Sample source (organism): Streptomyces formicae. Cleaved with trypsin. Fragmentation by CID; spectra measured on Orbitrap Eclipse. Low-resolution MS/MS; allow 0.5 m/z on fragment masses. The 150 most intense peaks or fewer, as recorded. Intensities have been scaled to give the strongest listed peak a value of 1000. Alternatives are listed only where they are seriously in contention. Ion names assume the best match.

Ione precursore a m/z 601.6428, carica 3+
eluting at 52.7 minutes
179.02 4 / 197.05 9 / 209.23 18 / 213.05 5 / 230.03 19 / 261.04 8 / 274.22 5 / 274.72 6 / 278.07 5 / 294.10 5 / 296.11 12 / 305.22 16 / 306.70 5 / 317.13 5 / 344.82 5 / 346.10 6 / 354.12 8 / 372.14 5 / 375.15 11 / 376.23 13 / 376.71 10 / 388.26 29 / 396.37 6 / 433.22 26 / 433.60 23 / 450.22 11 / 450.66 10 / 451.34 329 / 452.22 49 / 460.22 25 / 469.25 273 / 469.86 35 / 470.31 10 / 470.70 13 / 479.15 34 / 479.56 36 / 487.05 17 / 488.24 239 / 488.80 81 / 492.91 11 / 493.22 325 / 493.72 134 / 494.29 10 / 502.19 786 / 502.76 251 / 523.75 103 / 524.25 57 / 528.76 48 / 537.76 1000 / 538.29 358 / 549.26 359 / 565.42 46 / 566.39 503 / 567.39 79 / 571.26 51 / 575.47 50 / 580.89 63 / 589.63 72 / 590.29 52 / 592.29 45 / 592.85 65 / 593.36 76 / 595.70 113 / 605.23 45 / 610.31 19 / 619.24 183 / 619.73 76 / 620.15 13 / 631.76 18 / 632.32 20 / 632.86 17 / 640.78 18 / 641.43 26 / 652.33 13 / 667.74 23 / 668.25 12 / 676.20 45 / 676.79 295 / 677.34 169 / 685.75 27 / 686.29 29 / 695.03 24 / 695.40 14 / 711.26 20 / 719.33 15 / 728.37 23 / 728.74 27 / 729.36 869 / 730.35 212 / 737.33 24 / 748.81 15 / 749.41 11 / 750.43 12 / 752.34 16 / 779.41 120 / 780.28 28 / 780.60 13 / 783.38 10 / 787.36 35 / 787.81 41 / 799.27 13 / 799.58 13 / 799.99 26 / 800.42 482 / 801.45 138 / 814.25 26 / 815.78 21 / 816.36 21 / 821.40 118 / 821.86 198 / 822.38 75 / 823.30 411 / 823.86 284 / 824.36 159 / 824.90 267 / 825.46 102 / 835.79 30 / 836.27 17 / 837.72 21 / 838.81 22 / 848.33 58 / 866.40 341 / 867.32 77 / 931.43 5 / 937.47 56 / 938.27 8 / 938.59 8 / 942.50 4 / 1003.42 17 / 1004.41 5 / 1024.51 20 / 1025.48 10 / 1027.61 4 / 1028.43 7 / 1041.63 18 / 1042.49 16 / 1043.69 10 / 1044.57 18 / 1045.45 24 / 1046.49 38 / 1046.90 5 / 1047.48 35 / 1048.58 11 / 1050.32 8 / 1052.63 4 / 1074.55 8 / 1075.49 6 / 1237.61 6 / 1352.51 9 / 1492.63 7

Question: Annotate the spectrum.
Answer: 451.34: y1 +K[TMTpro], 566.39: y2 +D, 729.36: y3 +Y, 800.42: y4 +A, 937.47: y5 +H, 469.25: y5 2+, 1024.51: y6 +S, 685.75: y8 2+ +C[Carbamidomethyl]W, 593.36: b2 +[TMTpro]-QC[Carbamidomethyl], 779.41: b3 +W, 866.40: b4 +S, 502.19: b5 2+ +H, 537.76: b6 2+ +A, 619.24: b7 2+ +Y, 493.22: b5-H2O 2+, 528.76: b6-H2O 2+, 676.79: b8 2+ or y8-H2O 2+, 595.70: precursor-H2O 3+, 452.22: y1 isotope, 567.39: y2 isotope, 730.35: y3 isotope, 780.28: b3 isotope, 801.45: y4 isotope, 867.32: b4 isotope, 1025.48: y6 isotope

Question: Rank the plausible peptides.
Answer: [TMTpro]-QC[Carbamidomethyl]WSHAYDK[TMTpro] (0.99)

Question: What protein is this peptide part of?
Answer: PRL2-8 (KY5_2564, A0A291Q7K4), residues 11 to 19.

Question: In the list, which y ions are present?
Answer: y1, y2, y3, y4, y5, y6 and y8.

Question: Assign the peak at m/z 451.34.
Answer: The signal at m/z 451.34 corresponds to y1, namely the last residue (K), charge 1+.